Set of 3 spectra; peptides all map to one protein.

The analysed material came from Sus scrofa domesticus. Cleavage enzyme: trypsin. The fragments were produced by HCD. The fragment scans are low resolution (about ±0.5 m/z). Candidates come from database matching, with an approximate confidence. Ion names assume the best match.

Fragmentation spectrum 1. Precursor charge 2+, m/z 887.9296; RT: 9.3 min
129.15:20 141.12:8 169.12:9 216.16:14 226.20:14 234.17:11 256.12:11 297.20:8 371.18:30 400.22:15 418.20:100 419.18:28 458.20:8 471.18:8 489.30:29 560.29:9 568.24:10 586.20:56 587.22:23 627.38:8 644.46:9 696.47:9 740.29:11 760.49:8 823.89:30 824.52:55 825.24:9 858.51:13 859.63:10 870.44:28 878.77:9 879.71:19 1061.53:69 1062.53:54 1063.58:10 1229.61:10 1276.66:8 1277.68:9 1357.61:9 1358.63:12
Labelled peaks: 234.17 y2+; 418.20 y4+; 489.30 y5+; 560.29 y6+; 1061.53 y11+; 1276.66 y13+; 823.89 y17++; 226.20 b3+; 297.20 b4+; 586.20 b7+; 1357.61 b15+; 216.16 y2-H2O+; 400.22 y4-H2O+; 568.24 b7-H2O+; 870.44 a10+; 129.15 b2+ or y1-H2O+; 471.18 a6+ or y5-H2O+; 696.47 y14++ or b8-H2O+; 878.77 precursor-H2O++; 419.18 y4+ isotope; 587.22 b7+ isotope; 1062.53 y11+ isotope
Peptide call: GAPASDSKPSSTEAAPSSK [0.99]

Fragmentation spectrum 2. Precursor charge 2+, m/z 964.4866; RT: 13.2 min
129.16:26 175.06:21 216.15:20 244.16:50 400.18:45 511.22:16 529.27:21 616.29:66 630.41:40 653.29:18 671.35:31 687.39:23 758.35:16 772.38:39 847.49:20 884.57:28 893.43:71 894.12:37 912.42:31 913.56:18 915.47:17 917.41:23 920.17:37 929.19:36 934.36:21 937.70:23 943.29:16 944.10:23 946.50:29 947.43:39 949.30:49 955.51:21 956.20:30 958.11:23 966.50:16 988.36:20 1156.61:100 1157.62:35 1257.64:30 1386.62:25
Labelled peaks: 244.16 y2+; 616.29 y6+; 687.39 y7+; 917.41 y9+; 988.36 y10+; 1156.61 y12+; 1257.64 y13+; 1386.62 y14+; 758.35 y15++; 893.43 y18++; 929.19 y19++; 671.35 b7+; 772.38 b8+; 129.16 y1-H2O+; 884.57 y18-H2O++; 653.29 b7-H2O+; 955.51 precursor-H2O++; 1157.62 y12+ isotope
Peptide call: AAPSSKETPAATEAPSSTPK [0.99]

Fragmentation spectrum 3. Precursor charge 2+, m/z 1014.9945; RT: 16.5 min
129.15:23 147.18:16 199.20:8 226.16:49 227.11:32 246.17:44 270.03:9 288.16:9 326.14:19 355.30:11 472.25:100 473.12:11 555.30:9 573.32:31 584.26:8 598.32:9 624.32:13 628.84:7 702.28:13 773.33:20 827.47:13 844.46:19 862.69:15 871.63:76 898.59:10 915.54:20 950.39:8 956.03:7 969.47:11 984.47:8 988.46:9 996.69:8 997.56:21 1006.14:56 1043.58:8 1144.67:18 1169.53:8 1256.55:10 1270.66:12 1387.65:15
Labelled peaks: 147.18 y1+; 246.17 y2+; 472.25 y4+; 573.32 y5+; 702.28 y6+; 773.33 y7+; 844.46 y8+; 915.54 y9+; 1043.58 y10+; 1144.67 y11+; 1387.65 y13+; 871.63 y16++; 950.39 y18++; 288.16 b3+; 1256.55 b12+; 129.15 y1-H2O+; 555.30 y5-H2O+; 827.47 y8-NH3+; 270.03 b3-H2O+; 624.32 b6-H2O+; 969.47 b9-NH3+; 584.26 b11-H2O++; 1006.14 precursor-H2O++; 473.12 y4+ isotope
Peptide call: EGTPKENETQAAAETPEVK [0.99]

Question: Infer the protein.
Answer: Brain abundant membrane attached signal protein 1 (BASP1, A0A8D0PSH7).

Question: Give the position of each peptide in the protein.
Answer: EGTPKENETQAAAETPEVK (34-52), GAPASDSKPSSTEAAPSSK (167-185), AAPSSKETPAATEAPSSTPK (180-199).

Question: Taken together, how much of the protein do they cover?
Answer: That is 52 of 228 residues, so 23%.